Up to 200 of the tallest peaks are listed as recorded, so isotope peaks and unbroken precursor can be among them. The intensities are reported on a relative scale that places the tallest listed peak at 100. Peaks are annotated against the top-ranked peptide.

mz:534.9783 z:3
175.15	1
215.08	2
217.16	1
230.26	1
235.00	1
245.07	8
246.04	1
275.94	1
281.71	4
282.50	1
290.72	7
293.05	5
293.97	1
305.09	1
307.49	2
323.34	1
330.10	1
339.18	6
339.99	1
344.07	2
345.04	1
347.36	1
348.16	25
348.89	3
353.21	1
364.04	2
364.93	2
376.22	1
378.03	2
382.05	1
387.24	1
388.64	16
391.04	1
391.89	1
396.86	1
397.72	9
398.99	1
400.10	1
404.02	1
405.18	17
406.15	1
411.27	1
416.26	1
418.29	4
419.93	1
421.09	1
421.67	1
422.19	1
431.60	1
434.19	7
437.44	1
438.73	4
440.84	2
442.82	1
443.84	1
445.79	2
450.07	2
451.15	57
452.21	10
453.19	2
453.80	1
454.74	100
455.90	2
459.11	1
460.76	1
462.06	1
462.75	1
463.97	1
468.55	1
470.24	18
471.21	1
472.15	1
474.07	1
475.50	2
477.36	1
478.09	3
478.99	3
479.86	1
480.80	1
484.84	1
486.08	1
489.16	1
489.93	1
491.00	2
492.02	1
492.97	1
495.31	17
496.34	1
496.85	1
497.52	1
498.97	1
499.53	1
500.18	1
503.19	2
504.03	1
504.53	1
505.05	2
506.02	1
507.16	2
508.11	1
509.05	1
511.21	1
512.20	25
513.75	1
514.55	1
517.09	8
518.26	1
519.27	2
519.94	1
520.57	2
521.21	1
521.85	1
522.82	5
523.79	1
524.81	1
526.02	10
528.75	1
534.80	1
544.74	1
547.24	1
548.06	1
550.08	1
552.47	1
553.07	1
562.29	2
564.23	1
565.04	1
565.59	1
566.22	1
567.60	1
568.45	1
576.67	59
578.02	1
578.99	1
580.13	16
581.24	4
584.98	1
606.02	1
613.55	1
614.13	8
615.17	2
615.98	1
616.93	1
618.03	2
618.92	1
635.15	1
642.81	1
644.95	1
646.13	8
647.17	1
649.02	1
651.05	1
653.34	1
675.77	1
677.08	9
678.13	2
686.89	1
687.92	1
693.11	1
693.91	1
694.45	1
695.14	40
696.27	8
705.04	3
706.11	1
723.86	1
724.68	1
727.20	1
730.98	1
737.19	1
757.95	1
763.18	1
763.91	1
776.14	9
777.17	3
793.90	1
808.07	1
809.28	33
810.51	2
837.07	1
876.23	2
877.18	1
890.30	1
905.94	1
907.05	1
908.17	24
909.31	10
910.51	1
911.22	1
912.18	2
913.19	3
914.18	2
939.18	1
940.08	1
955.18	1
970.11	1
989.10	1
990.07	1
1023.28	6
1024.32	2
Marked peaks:
451.15: y1 +K(+304.21)
580.13: y2 +E
695.14: y3 +D
348.16: y3(2+)
397.72: y4(2+) +V
646.13: b3 +(+304.21)-LLD
809.28: b4 +Y
405.18: b4(2+)
454.74: b5(2+) +V
1023.28: b6 +D
512.20: b6(2+)
576.67: b7(2+) +E
677.08: y3-18
388.64: y4-18(2+)
470.24: y5-18(2+)
452.21: y1 13C
581.24: y2 13C
647.17: b3 13C
678.13: y3-18 13C
696.27: y3 13C
1024.32: b6 13C
Top candidate: (+304.21)-LLDYVDEK(+304.21) (prob. 0.99)
PTMs: a TMTpro tag on the N-terminus and a TMTpro tag on K8 | Formula: C61[13C]14H121N11[15N]4O22 | Precursor mass error: -1.9 ppm | Explained intensity: 61% | Bonds covered: 5 of 7 | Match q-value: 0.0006 | Measured neutral mass: 1601.913 Da

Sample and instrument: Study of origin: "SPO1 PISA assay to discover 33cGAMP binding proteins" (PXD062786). The sample material stems from Bacillus phage SPO1. Sample conditions: material: phage-infected cell lysate; extract: soluble protein after heat treatment (PISA); multiplexed conditions: buffer control, 3′3′-cGAMP 200 µM, 3′3′-cGG 200 µM; heat gradient 48–58 °C. Digestion: trypsin. Spectra were acquired by CID fragmentation; the instrument was Orbitrap Eclipse. Fragment tolerance: 0.5 m/z.